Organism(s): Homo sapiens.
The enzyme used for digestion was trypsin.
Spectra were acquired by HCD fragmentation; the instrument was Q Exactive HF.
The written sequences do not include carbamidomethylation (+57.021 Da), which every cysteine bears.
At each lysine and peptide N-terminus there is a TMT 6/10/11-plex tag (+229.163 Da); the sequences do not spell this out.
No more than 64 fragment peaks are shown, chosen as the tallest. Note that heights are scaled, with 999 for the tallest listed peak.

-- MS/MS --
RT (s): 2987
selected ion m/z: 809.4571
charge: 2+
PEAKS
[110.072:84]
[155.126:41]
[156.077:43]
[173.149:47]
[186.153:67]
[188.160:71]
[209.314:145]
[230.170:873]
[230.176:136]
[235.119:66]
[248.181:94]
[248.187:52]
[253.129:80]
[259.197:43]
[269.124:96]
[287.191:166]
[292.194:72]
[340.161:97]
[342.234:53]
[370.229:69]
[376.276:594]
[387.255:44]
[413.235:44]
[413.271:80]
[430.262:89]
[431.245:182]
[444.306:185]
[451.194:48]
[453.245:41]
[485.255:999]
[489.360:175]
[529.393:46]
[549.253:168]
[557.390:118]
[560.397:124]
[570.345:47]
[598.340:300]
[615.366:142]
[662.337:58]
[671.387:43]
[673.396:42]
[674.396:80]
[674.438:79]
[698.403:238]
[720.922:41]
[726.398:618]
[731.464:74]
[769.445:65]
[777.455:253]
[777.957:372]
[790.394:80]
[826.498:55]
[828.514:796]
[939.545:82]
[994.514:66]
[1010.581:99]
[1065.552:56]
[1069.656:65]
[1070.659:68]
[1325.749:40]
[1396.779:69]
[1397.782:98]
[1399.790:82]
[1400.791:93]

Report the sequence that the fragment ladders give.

The precursor, m/z 809.4571 with charge state 2+, has neutral mass 1616.900 Da.

Starting from water plus a proton (19.018), the y series reads from the C-terminus:
y1 376.276: +357.258 = K(+229.16)
y2 489.360: +113.084 = L/I
y3 560.397: +71.037 = A
y4 674.438: +114.041 = N
y5 731.464: +57.026 = G
y6 828.514: +97.050 = P
y8 1069.656: +241.142 = a gap that may be L/I + Q (this step gives no order)
Interval from the last y ion to the full peptide (MH+): 548.25 = a gap, left open

b fragments, read from the N-terminus, starting with one proton (1.007):
b1 287.191: +286.184 = G with the terminal +229.16
b3 549.253: +262.062 = a gap that may be D + M(+15.99), or M + M (this step gives no order)
b4 662.337: +113.084 = L/I
b5 790.394: +128.057 = Q

These steps get as far as G{262.062}LQPGNALK, leaving the gaps open. Mass does not tell L from I, so L stands for either.

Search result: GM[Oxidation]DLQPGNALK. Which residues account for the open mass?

The gap of 262.062 is M[Oxidation]D, calculated 262.062.
Calculated mass 1616.896 Da; observed 1616.900 Da.

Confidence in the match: 99%
Fragment assignments: y1 (376.28), y2 (489.36), y3 (560.40), y4 (674.44), y5 (731.46), y6 (828.51), y8 (1069.66), b1 (287.19), b3 (549.25), b4 (662.34), b5 (790.39), y7-NH3 (939.55), b2-CH4SO (370.23), b3-CH4SO (485.26), b4-CH4SO (598.34), b5-CH4SO (726.40), b8-CH4SO (994.51), b9-CH4SO (1065.55), a1 (259.20), precursor-CH4SO(2+) (777.46), PGN internal (269.12), PGNA internal (340.16), PGNAL internal (453.25), whole tag (230.17), precursor-CH4SO(2+) iso1 (777.96), y8 iso1 (1070.66)